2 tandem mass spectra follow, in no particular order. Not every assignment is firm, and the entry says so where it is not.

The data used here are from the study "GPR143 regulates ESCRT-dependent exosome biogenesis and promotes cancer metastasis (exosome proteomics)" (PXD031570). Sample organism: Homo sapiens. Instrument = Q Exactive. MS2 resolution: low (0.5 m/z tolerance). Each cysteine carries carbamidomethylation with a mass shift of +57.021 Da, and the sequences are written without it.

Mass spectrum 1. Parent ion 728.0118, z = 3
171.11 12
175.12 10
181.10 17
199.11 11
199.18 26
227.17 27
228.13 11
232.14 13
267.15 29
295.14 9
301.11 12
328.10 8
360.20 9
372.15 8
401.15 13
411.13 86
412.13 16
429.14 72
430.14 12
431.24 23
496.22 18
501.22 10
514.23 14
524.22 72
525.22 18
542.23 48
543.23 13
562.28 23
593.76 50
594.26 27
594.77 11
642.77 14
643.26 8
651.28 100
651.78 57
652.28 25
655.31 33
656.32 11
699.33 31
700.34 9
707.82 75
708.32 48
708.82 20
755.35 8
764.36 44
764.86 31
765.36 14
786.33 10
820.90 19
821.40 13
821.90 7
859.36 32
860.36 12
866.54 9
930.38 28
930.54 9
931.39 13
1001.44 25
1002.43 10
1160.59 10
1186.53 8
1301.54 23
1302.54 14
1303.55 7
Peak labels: 175.12: y1 | 181.10: y3^2+ | 651.28: y11^2+ | 707.82: y12^2+ | 764.36: y13^2+ | 820.90: y14^2+ | 171.11: b1 | 429.14: b4 | 542.23: b5 | 655.31: b6 | 328.10: b6^2+ | 411.13: b4-18 | 524.22: b5-18 | 401.15: a4 | 514.23: a5 | 755.35: b14-98^2+ or y13-18^2+ | 430.14: b4 iso1 | 543.23: b5 iso1 | 656.32: b6 iso1
Candidate: [Acetyl]-QGNSLLLNS[Phospho]AM[Oxidation]QPDLTVSR
Confidence: 80%
Next best: [Acetyl]-QGNSLLLNSAM[Oxidation]QPDLTVS[Phospho]R - 10%; [Acetyl]-QGNSLLLNSAM[Oxidation]QPDLT[Phospho]VSR - 5%
Localization is not certain.

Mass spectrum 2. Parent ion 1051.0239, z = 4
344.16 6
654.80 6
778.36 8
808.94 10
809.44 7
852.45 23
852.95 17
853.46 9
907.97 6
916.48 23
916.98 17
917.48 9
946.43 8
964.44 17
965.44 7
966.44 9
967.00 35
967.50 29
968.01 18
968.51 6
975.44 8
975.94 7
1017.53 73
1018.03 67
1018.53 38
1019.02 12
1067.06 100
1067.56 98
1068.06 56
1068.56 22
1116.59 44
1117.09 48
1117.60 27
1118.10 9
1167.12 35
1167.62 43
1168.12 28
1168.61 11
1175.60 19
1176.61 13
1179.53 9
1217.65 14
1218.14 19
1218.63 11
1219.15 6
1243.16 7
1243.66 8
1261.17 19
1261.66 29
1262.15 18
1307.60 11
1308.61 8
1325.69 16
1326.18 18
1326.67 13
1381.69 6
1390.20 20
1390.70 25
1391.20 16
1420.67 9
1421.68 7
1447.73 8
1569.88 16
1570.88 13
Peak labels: no assignments
Candidate: no peptide assigned